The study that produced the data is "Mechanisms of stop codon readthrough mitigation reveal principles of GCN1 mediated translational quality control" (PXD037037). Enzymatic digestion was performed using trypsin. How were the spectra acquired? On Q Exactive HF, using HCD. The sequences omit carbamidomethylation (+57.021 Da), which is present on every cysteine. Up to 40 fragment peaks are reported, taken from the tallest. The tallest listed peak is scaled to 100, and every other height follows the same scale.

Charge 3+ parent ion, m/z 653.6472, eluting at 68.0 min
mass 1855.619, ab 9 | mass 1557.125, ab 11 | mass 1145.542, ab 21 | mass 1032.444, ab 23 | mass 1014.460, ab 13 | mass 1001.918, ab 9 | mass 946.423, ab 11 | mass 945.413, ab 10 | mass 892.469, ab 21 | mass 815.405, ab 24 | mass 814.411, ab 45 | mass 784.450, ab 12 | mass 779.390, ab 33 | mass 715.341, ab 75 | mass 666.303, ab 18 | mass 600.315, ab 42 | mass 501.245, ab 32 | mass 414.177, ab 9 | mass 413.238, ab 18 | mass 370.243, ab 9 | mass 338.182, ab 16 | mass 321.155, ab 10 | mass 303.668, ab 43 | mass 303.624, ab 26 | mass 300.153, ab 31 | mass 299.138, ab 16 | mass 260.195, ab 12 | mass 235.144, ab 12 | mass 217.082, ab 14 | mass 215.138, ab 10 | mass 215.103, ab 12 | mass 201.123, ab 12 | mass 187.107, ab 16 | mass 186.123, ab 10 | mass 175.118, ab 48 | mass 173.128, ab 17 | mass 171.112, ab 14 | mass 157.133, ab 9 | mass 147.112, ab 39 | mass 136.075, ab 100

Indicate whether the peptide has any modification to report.
None to report.

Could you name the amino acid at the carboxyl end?
It is arginine (R).

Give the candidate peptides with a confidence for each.
  KAGLSEEDDSLVDVYYR 99%

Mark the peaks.
136.08	imm(Y)
171.11	int GL
173.13	int LS-28
175.12	y1
187.11	int VD-28
201.12	int LS
215.10	int VD
217.08	int SE
321.16	y2-17
338.18	y2
370.24	b4
501.25	y3
600.32	y4
715.34	y5
814.41	y6
945.41	b9
946.42	b9 13C
1032.44	b10
1145.54	b11

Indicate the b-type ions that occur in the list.
b4, b9, b10 and b11.

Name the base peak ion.
At m/z 136.075 the ion is imm(Y), which denotes the immonium ion of tyrosine.